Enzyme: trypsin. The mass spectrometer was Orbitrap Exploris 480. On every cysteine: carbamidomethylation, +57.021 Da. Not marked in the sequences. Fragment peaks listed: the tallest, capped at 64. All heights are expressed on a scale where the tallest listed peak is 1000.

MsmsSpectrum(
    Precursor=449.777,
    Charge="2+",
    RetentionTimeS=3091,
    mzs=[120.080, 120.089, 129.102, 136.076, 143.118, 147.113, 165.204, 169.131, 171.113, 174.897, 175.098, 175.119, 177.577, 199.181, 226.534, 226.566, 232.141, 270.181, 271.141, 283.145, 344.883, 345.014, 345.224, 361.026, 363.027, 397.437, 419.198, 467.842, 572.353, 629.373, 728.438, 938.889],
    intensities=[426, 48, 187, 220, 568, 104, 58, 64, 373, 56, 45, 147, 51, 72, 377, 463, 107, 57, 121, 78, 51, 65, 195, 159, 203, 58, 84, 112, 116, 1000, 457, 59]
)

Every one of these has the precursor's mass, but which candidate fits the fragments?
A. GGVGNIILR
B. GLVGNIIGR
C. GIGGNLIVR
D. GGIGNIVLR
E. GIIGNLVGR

B
Matched ions (b and y): 2 for A, 8 for B, 3 for C, 1 for D and 4 for E.

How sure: 0.99
Peaks accounted for: a(2) = 143.118; b(2) = 171.113; y(1) = 175.119; y(2) = 232.141; b(3) = 270.181; internal VGN = 271.141; y(3) = 345.224; y(5) = 572.353; y(6) = 629.373; y(7) = 728.438